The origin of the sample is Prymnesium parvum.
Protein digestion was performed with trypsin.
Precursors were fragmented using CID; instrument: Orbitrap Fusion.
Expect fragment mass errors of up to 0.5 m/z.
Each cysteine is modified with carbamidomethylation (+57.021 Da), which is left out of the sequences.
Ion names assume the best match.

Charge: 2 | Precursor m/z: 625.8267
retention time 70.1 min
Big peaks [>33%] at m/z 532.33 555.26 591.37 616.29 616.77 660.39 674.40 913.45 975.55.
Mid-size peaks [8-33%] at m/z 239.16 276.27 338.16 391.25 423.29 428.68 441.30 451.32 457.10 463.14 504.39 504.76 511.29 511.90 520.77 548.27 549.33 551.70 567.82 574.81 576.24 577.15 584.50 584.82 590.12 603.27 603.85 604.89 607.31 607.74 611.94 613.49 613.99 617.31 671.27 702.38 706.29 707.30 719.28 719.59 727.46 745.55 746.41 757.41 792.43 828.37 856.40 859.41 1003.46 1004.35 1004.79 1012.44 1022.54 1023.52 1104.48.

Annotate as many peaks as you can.
y2 = 276.27 | y3 = 423.29 | y5 = 591.37 | y6 = 719.28 | y7 = 856.40 | y8 = 913.45 | y9 = 1012.44 | y10 2+ = 555.26 | b2 = 239.16 | b3 = 338.16 | b5 = 532.33 | b6 = 660.39 | b7 = 757.41 | b8 = 828.37 | b9 = 975.55 | b10 = 1104.48 | y6-NH3 = 702.38 | precursor-H2O 2+ = 616.77

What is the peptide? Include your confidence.
[Formyl]-LPVGHQPAFEK (probable, 90%)